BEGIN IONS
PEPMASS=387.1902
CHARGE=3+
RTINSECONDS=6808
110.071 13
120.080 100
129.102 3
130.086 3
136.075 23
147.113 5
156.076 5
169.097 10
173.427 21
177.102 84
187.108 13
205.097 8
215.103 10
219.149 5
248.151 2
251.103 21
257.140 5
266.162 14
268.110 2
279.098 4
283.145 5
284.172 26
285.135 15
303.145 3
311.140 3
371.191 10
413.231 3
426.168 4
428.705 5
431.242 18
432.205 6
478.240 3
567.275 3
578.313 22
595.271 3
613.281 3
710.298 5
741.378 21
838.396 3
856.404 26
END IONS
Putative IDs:
1) GFVDYFFHK	near certain, 99%
Modified residues: none
Molecular formula: C59H74N12O13
Theoretical neutral mass: 1158.5498 Da
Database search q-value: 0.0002
What each peak is: 147.113 -> y1+ +K, 284.172 -> y2+ +H, 431.242 -> y3+ +F, 578.313 -> y4+ +F, 741.378 -> y5+ +Y, 371.191 -> y5++, 856.404 -> y6+ +D, 428.705 -> y6++, 478.240 -> y7++ +V, 205.097 -> b2+ +GF, 129.102 -> y1-H2O+, 130.086 -> y1-NH3+, 266.162 -> y2-H2O+, 413.231 -> y3-H2O+, 838.396 -> y6-H2O+, 177.102 -> a2+, 187.108 -> int. VD-CO, 215.103 -> int. VD, 251.103 -> int. DY-CO, 257.140 -> int. FH-CO, 279.098 -> int. DY, 283.145 -> int. YF-CO, 285.135 -> int. FH, 311.140 -> int. YF, 426.168 -> int. DYF, 432.205 -> int. FFH, 595.271 -> int. YFFH, 110.071 -> imm H, 120.080 -> imm F, 136.075 -> imm Y

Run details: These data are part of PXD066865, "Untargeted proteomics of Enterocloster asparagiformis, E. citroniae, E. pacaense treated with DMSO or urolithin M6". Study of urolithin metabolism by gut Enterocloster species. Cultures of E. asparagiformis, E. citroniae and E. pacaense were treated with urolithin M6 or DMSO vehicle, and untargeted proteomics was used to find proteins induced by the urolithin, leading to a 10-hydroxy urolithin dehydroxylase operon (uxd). Recorded for this sample: material: cell lysate; treatment: vehicle (DMSO); time: 4 h. Proteolysis was carried out with trypsin. Measurements were performed with Orbitrap Fusion as the instrument.